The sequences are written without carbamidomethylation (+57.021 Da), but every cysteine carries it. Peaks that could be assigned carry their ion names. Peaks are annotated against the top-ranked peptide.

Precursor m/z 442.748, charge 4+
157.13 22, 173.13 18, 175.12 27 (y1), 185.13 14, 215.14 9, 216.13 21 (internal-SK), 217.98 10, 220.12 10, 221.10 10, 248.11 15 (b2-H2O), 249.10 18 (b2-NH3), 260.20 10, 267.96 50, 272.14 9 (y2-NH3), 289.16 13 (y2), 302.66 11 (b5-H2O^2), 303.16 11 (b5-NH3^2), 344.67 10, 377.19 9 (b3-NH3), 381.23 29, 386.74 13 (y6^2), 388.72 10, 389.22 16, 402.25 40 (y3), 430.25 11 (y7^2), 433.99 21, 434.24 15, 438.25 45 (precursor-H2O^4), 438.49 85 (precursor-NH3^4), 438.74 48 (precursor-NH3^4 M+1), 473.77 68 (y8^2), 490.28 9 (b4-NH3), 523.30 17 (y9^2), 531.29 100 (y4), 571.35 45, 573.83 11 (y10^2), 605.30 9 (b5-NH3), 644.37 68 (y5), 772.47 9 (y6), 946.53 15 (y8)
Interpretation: QHKLDTVSSKIELNR, secure, 99%
PTMs: none; Matched intensity: 70%; Bonds covered: 10 of 14; Protein match: DNA repair protein RAD50 (RAD50, Q92878); Species: Homo sapiens; Residues the ladder does not order: Q1-D5

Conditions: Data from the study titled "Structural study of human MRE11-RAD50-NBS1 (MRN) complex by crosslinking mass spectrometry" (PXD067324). The sample analysed here came from Homo sapiens. Crosslinking mass spectrometry of purified recombinant human MRE11-RAD50-NBS1 (MRN) complex bound to DNA in the presence of ATM, to support cryo-EM structural models of DNA end sensing. One crosslinked gel sample was injected twice with two stepped collision energy settings. Conditions of this sample: material: purified recombinant MRN complex with ATM and DNA; strain: Expi293F (expression host); treatment: BS3 crosslinking with 80 bp dsDNA, ATP and ATM; extract: in-gel trypsin digest. Digestion of the proteins employed trypsin. Measured on Orbitrap Exploris 480. Charge deconvolution was applied to those fragments whose charge was readable.